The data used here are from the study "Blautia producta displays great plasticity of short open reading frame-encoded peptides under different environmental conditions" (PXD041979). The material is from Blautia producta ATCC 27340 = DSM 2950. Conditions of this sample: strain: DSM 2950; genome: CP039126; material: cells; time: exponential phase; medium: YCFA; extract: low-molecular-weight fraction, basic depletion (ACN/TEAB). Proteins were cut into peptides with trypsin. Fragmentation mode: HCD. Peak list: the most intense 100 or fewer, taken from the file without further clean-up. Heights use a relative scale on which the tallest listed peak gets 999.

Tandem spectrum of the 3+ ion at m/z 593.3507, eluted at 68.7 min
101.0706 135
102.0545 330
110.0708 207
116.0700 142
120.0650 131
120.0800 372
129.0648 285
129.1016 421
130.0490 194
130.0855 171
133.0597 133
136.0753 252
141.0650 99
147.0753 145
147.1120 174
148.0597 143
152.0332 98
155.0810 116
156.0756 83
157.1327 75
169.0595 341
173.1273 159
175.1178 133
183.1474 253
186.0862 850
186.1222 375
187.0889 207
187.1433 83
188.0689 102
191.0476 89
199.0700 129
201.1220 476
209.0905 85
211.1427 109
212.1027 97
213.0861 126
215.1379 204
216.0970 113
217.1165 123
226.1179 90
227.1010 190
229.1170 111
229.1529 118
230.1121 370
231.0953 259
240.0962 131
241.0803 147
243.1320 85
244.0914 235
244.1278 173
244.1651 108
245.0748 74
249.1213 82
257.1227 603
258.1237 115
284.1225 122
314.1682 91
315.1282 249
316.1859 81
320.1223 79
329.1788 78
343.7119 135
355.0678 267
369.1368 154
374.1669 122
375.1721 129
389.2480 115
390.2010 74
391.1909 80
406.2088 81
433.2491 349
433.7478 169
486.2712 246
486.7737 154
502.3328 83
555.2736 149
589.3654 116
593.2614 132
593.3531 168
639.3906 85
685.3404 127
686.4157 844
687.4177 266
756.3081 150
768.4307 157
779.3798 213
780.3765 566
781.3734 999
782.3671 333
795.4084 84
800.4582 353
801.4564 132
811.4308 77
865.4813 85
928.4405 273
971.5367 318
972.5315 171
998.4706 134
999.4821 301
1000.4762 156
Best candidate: FKHIIEPINPSITLR
Probability: 99%
Modified residues: none
Error: +2.9 ppm
Source protein: YjcQ protein (GXM18_17965, A0ABX6JAQ3)
Location: 66-80
Precursor neutral mass: 1777.030 Da
Marked peaks:
  102.05 imm E
  110.07 imm H
  120.08 imm F
  175.12 y1
  186.12 y3-H2O 2+
  343.71 y6 2+
  389.25 y3
  433.25 b7 2+
  433.75 b7 2+ isotope
  502.33 y4
  589.37 y5
  639.39 b5
  686.42 y6
  687.42 y6 isotope
  768.43 b6
  800.46 y7
  801.46 y7 isotope
  865.48 b7